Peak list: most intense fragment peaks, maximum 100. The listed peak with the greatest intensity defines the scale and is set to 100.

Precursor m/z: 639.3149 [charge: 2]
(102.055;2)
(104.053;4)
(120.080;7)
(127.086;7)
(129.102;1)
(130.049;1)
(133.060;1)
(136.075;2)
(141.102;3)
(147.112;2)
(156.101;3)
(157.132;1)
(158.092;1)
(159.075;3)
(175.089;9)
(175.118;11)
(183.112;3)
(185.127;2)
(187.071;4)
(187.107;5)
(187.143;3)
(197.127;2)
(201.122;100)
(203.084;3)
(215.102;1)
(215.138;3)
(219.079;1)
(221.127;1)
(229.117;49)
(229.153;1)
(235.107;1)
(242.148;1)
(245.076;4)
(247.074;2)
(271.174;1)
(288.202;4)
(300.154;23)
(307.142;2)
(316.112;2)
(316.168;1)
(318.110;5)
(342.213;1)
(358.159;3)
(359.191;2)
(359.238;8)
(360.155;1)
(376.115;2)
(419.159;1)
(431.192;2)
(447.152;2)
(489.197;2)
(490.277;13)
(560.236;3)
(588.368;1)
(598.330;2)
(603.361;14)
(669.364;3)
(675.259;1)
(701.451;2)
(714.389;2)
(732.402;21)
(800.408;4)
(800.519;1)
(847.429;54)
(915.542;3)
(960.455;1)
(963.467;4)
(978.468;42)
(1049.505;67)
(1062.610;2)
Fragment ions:
y1 +R: 175.12
y2 +I: 288.20
y3 +A: 359.24
y4 +M: 490.28
y5 +L: 603.36
y6 +E: 732.40
y7 +D: 847.43
y8 +M: 978.47
y9 +A: 1049.51
b2 +DI: 229.12
b3 +A: 300.15
b4 +M: 431.19
b6 +DE: 675.26
y1-NH3: 158.09
y2-NH3: 271.17
y3-NH3: 342.21
y6-H2O: 714.39
y8-H2O: 960.46
a2: 201.12
internal IA-CO: 157.13
internal AM-CO: 175.09
internal IA: 185.13
internal AM: 203.08
internal MD-CO: 219.08
internal DE: 245.08
internal MD: 247.07
internal IAM: 316.17
internal AMD: 318.11
internal DEL: 358.16
internal MDE: 376.12
internal AMDE: 447.15
internal MDEL: 489.20
imm. E: 102.06
imm. M: 104.05
ID: DIAMDELMAIR - almost certain, 99%
Modified residues: none
Chemical formula: C53H92N14O18S2
Bond coverage: 9 of 10
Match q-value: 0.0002
Observed mass: 1276.615 Da
Cleavage: one end was not made by the enzyme

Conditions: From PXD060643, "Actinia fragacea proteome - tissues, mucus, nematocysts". The material is from Actinia fragacea. The sample: extract: SDT buffer protein extract, trypsin digest. Protease for the digest: trypsin. The data come from Q Exactive HF.